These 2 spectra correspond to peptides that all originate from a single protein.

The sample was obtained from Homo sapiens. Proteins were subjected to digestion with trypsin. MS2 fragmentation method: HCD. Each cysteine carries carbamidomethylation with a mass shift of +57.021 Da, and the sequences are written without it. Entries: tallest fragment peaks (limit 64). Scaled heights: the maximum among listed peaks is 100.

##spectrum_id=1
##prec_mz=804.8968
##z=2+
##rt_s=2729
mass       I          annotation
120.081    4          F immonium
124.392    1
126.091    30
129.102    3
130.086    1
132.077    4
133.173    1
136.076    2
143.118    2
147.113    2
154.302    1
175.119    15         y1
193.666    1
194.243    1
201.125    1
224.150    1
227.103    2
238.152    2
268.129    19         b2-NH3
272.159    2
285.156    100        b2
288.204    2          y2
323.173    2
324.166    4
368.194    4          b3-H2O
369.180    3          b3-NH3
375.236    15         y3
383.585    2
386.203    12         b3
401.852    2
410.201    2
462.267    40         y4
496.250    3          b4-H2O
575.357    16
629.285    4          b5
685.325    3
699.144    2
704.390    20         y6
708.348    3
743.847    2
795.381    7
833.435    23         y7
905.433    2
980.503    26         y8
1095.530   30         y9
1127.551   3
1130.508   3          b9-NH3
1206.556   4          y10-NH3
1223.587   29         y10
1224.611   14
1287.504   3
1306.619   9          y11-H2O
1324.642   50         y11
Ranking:
1) [Acetyl]-NKTQDFEELSSIR (95%)

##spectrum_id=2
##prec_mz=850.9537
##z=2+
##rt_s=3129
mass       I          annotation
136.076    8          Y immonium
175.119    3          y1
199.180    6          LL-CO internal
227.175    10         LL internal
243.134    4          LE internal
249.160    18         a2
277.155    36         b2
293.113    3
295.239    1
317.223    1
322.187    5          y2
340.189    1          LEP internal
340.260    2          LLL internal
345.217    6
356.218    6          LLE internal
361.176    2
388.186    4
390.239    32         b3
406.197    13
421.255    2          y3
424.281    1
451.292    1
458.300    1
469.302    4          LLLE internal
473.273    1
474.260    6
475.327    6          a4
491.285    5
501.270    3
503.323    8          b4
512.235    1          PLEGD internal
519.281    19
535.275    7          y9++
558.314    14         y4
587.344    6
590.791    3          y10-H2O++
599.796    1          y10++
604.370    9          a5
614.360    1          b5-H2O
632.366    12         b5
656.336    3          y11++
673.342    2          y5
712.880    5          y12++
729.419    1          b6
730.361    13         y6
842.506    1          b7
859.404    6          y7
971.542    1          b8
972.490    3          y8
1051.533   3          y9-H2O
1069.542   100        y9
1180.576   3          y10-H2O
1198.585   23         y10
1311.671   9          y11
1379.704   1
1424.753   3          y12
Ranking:
1) YLLLEPLEGDHVFR (99%)

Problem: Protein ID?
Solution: Tribbles homolog 2 (TRIB2, Q92519).

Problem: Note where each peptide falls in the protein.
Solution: NKTQDFEELSSIR (19-31), YLLLEPLEGDHVFR (64-77).

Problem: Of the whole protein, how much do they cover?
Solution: Of the 343 residues in the protein, the peptides cover 27, or 8%.